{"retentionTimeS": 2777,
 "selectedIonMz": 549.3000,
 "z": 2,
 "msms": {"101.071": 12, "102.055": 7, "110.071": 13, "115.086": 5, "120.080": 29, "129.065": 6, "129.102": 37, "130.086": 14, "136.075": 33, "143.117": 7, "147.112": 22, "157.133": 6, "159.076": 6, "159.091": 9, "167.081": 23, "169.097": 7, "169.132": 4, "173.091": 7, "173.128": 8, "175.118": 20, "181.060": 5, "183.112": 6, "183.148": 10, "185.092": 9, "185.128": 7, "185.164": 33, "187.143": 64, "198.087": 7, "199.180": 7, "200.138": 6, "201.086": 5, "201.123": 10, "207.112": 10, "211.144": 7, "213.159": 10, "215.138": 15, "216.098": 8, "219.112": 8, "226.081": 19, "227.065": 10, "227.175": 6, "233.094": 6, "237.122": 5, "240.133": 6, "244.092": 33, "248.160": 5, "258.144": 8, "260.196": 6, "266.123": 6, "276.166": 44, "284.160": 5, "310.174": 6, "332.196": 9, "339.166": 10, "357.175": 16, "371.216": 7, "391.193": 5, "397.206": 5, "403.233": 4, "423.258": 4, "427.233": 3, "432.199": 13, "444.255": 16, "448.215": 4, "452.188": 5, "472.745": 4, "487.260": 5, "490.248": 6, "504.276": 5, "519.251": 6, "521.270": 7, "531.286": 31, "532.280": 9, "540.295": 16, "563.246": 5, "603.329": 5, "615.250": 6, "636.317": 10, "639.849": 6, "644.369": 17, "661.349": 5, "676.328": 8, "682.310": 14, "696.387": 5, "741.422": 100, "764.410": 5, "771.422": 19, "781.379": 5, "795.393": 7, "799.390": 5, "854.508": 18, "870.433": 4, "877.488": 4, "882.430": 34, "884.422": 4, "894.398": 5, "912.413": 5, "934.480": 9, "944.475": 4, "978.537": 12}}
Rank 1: QDLPLSPTAR
Confidence: 0.99
Other candidates: none in contention
Formula: C47H80N14O16 | Mass error: -2.0 ppm | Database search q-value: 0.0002 | Source protein: DNA polymerase III subunit gamma/tau (dnaX, Q9KT51) | Protein's organism: Vibrio cholerae | Residues the ladder does not order: Q1-D2, P7-A9
Fragment assignments: 101.071: a1; 175.118: y1; 216.098: a2; 226.081: b2-H2O; 227.065: b2-NH3; 244.092: b2; 339.166: b3-H2O; 357.175: b3; 371.216: y7^2; 427.233: y4-NH3; 444.255: y4; 531.286: y5; 540.295: p-H2O^2; 644.369: y6; 741.422: y7; 854.508: y8

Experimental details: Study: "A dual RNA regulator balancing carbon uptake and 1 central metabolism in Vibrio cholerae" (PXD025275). This sample is of Vibrio cholerae O1 biovar El Tor str. N16961 origin. Conditions of this sample: material: cell lysate immunoprecipitate; genotype: wild type with SPA-tagged vcdP over-expression plasmid; treatment: anti-FLAG pull-down; medium: LB; time: mid-log phase. Enzymatic digestion was performed using trypsin. The instrument in this experiment was Q Exactive Plus; ions were fragmented by HCD.